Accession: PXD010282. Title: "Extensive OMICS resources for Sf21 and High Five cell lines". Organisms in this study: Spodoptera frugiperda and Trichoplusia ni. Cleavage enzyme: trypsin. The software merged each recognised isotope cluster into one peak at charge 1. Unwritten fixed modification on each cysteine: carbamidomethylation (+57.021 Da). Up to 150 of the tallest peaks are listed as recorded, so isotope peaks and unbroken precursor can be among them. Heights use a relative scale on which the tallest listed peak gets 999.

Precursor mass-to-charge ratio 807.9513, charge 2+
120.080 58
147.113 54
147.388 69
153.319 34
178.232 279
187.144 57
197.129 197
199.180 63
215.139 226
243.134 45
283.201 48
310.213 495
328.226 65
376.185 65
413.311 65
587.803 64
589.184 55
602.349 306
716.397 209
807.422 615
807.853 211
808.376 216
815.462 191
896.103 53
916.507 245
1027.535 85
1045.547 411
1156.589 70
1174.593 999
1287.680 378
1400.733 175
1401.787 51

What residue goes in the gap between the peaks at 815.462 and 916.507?
Gap: 101.045 | Match: threonine (T) | Residue mass: 101.048

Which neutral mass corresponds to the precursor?
1613.888 Da, found by subtracting 1.00728 from the m/z and multiplying the difference by 2.

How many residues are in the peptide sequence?
14 residues in total.

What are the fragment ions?
ion	m/z
y(1) +K	147.113
y(5)	602.349
y(6) +N	716.397
y(7) +V	815.462
y(8) +T	916.507
y(9) +E	1045.547
y(10) +E	1174.593
y(10)²⁺	587.803
y(11) +L	1287.680
b(2) +LT	215.139
b(3) +L	328.226
y(9)-H2O	1027.535
y(10)-H2O	1156.589
b(2)-H2O	197.129
b(3)-H2O	310.213
a(2)	187.144
internal-LE	243.134

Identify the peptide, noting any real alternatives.
  LTLLEETVNPETKK	99%

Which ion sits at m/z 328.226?
For m/z 328.226, the assignment is b(3): the first 3 residues (LTL), charge 1+.

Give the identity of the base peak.
m/z 1174.593 = y(10); the last 10 residues (EETVNPETKK), charge 1+.